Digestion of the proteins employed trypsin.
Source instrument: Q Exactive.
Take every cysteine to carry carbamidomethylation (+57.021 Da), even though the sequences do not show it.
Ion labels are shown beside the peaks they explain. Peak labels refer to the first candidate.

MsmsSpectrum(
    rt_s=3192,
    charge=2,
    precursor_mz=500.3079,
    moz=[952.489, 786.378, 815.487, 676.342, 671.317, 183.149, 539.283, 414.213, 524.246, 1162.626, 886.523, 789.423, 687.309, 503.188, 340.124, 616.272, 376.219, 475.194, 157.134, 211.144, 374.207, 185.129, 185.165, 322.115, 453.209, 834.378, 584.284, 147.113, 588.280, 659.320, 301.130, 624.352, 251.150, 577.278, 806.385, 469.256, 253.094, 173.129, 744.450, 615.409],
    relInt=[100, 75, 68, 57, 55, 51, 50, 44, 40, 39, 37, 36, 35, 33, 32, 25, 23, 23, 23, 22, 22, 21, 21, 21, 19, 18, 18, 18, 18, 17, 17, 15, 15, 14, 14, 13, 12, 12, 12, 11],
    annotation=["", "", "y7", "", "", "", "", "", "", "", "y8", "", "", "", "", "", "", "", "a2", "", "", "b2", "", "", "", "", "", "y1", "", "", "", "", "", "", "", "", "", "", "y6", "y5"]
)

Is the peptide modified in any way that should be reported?
No modification to report.

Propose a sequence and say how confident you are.
LAAEILELK (prob. 99%)
Further peaks fit a co-eluting peptide: YSDHIAFPIYLHYTQK (4+), giving y3 (376.219); b4 (503.188); y4 (539.283); b5 (616.272); y5 (676.342); b6 (687.309); y6 (789.423); b7 (834.378); y7 (952.489); y9 (1162.626)